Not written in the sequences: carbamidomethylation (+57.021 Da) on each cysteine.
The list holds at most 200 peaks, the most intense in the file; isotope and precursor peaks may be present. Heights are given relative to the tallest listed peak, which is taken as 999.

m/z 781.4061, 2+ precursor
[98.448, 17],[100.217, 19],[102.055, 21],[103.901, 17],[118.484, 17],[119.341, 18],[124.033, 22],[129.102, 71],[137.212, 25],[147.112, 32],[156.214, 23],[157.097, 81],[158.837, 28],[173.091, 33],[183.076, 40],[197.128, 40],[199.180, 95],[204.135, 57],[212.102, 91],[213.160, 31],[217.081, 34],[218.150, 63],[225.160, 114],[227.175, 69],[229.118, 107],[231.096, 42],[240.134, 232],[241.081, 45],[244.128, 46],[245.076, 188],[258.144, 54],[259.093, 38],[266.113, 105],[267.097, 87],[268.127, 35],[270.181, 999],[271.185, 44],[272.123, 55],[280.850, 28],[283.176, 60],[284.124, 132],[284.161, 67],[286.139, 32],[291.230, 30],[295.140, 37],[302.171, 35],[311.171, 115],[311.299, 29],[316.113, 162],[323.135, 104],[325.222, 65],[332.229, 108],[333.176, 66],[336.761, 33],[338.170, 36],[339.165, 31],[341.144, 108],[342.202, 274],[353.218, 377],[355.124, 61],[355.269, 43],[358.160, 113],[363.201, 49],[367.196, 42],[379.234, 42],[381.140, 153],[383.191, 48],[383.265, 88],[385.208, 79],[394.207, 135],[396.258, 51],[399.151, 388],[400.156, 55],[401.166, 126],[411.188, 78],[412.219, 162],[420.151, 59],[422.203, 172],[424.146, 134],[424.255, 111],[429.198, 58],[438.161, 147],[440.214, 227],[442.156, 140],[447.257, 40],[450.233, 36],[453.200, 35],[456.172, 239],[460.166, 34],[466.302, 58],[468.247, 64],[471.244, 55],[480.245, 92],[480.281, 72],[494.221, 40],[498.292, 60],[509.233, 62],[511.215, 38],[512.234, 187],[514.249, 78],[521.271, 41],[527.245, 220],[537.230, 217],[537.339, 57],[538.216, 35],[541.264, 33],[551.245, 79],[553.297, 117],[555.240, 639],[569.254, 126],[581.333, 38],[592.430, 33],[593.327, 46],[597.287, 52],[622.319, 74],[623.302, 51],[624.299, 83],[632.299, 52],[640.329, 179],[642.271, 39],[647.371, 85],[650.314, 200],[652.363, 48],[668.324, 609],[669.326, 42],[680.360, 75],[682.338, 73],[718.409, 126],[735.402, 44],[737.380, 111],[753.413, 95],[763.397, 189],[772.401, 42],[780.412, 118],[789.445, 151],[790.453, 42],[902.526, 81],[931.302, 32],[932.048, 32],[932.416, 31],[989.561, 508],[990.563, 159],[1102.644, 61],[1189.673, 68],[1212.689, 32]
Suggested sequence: EENSISLAATVDKGK
Certainty: 99%
Close rivals: nothing close
Calculated mass: 1560.7995 Da; Precursor mass error: -1.2 ppm; Bond coverage: 12 of 14; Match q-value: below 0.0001; Residues the ladder does not order: T10-V11
Peak identities:
b5-H2O	555.240
y10	989.561
y10 isotope	990.563
y8	789.445
b4-H2O	442.156
y7	718.409
y3	332.229
y6	647.371
y9	902.526
y1-H2O	129.102
y12	1189.673
b3-H2O	355.124
y11	1102.644
y2	204.135
y13^2+	652.363
b2-H2O	241.081
a2	231.096
precursor-H2O^2+	772.401
y8 isotope	790.453
y4	447.257
b6-H2O	642.271
b2	259.093
b4	460.166
y1	147.112
a1	102.055

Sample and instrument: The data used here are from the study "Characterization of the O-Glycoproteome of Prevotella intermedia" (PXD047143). The biological source of the sample is Prevotella intermedia ATCC 25611 = DSM 20706. The sample: strain: ATCC 25611. Digested with trypsin. Acquired on Orbitrap Fusion Lumos.